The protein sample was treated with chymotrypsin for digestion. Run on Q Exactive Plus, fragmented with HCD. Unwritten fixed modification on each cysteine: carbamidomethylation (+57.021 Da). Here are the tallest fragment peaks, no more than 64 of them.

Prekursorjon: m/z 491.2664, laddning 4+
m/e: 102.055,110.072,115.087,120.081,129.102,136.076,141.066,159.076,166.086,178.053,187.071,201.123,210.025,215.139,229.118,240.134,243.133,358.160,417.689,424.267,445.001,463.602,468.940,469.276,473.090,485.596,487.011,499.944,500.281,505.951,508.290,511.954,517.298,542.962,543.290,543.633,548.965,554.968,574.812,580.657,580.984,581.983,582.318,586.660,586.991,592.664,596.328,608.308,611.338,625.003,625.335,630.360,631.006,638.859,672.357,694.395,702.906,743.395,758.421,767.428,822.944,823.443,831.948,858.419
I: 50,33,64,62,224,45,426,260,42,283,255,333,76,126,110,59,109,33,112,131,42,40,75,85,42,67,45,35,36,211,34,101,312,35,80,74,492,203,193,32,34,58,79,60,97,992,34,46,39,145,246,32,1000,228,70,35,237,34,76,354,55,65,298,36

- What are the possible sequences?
  * ADLEEKKDADRKRAIGF, almost certain, 99%

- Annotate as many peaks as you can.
  y1 166.086
y7 2+ 424.267
y9 2+ 517.298
y10 2+ 574.812
y11 2+ 638.859
y12 2+ 702.906
y12 3+ 468.940
y13 2+ 767.428
y13 3+ 511.954
y14 2+ 831.948
y14 3+ 554.968
y15 3+ 592.664
y16 3+ 631.006
b2 187.071
b14 3+ 542.962
b15 3+ 580.657
y9-H2O 2+ 508.290
y12-NH3 2+ 694.395
y13-H2O 2+ 758.421
y14-H2O 2+ 822.944
y14-NH3 2+ 823.443
a2 159.076
parent-NH3 4+ 487.011
int. DL-CO 201.123
int. LE-CO 215.139
int. DL 229.118
int. LE 243.133
int. DLE 358.160
imm E 102.055
imm F 120.081
y12 3+ iso1 469.276

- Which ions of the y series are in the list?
  y1, y7, y9, y10, y11, y12, y13, y14, y15 and y16.

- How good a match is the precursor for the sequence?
  That is an error of +1.8 ppm, since the calculated m/z is 491.2655.